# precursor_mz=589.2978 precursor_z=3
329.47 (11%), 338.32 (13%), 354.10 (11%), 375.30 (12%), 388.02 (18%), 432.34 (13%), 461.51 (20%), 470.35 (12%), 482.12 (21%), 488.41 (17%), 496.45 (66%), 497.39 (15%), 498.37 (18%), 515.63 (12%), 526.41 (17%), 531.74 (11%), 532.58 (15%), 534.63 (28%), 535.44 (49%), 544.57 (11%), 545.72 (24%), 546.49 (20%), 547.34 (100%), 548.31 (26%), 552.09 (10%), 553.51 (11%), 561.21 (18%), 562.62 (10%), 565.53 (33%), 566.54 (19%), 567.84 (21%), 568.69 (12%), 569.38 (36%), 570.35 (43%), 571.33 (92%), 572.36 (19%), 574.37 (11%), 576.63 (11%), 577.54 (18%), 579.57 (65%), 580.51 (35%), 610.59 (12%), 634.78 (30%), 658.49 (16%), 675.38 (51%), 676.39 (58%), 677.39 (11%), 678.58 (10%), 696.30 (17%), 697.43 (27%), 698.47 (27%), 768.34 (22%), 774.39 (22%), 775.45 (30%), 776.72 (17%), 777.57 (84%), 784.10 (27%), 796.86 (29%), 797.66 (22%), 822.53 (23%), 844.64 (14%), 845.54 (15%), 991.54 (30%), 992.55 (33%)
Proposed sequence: IVGDLAQFM[+15.9949]VQ[+0.9840]N[+0.9840]GLSR
ID confidence: 0.50
Other possibilities: IVGDLAQ[+0.9840]FM[+15.9949]VQN[+0.9840]GLSR 0.45
Protein: Pyruvate carboxylase, mitochondrial (PC, P11498) | Location: 913-928 | Protein's organism: Homo sapiens | Precursor neutral mass: 1764.872 Da
Peak assignments under the best match:
329.47 (11%) ?, 338.32 (13%) ?, 354.10 (11%) ?, 375.30 (12%) y3, 388.02 (18%) ?, 432.34 (13%) y4, 461.51 (20%) ?, 470.35 (12%) a5, 482.12 (21%) ?, 488.41 (17%) ?, 496.45 (66%) b9++, 497.39 (15%) ?, 498.37 (18%) b5, 515.63 (12%) ?, 526.41 (17%) ?, 531.74 (11%) ?, 532.58 (15%) ?, 534.63 (28%) ?, 535.44 (49%) y9++, 544.57 (11%) ?, 545.72 (24%) ?, 546.49 (20%) ?, 547.34 (100%) y5, 548.31 (26%) y5 13C, 552.09 (10%) ?, 553.51 (11%) ?, 561.21 (18%) ?, 562.62 (10%) ?, 565.53 (33%) ?, 566.54 (19%) ?, 567.84 (21%) ?, 568.69 (12%) ?, 569.38 (36%) b6, 570.35 (43%) ?, 571.33 (92%) ?, 572.36 (19%) ?, 574.37 (11%) ?, 576.63 (11%) ?, 577.54 (18%) ?, 579.57 (65%) ?, 580.51 (35%) ?, 610.59 (12%) b11++, 634.78 (30%) y11++, 658.49 (16%) ?, 675.38 (51%) ?, 676.39 (58%) y6, 677.39 (11%) y6 13C, 678.58 (10%) ?, 696.30 (17%) b13++, 697.43 (27%) b7, 698.47 (27%) ?, 768.34 (22%) ?, 774.39 (22%) ?, 775.45 (30%) y7, 776.72 (17%) ?, 777.57 (84%) y14++, 784.10 (27%) ?, 796.86 (29%) ?, 797.66 (22%) ?, 822.53 (23%) ?, 844.64 (14%) ?, 845.54 (15%) ?, 991.54 (30%) b9, 992.55 (33%) ?

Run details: Taxonomy: Homo sapiens. Sample conditions: strain: HEK293T; material: cells; treatment: bait: MALAT1-targeting guide RNA; method: CARPID proximity labelling, LC-MS/MS. Cleavage enzyme: trypsin. Fragment tolerance: 0.5 m/z.